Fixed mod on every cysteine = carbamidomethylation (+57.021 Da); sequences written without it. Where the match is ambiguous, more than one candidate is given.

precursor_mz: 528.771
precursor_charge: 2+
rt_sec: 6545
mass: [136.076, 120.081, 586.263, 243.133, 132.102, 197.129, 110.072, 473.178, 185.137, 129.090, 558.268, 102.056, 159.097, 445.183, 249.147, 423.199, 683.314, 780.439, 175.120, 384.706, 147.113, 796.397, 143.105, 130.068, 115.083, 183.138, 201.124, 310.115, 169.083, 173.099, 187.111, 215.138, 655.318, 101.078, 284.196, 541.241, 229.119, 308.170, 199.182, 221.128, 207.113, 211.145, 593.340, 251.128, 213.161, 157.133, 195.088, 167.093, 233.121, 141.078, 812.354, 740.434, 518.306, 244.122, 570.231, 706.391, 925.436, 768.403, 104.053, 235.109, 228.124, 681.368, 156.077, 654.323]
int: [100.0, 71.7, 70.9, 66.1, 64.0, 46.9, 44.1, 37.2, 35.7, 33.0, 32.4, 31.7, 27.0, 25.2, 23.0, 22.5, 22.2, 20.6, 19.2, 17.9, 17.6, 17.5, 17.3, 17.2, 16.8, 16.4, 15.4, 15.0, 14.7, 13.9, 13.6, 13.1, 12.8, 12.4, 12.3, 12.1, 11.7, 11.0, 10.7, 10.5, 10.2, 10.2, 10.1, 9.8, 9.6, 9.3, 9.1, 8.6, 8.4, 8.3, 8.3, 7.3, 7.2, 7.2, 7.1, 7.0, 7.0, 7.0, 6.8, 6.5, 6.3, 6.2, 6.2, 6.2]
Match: YDGHLPIEI
ID confidence: 98%
Mods: none
Chemical formula: C49H73N11O15
Bonds covered: 5 of 8
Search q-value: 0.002
Source protein: Nicotinamide phosphoribosyltransferase (NAMPT, P43490)
Protein positions: 108-116
Taxon: Homo sapiens
Specificity: one end was not made by the enzyme
Assignments: imm(E) at 102.056 | imm(H) at 110.072 | y1 at 132.102 | imm(Y) at 136.076 | y2-H2O at 243.133 | internal GHL at 308.170 | internal DGH at 310.115 | internal DGHL at 423.199 | a4 at 445.183 | b4 at 473.178 | a5 at 558.268 | b5 at 586.263 | a6 at 655.318 | b6 at 683.314 | a7 at 768.403 | b7 at 796.397 | b8 at 925.436

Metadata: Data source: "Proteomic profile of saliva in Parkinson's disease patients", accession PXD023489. Origin (species): Homo sapiens. Sample conditions: material: saliva. The digesting enzyme was trypsin. Spectra were acquired on Q Exactive.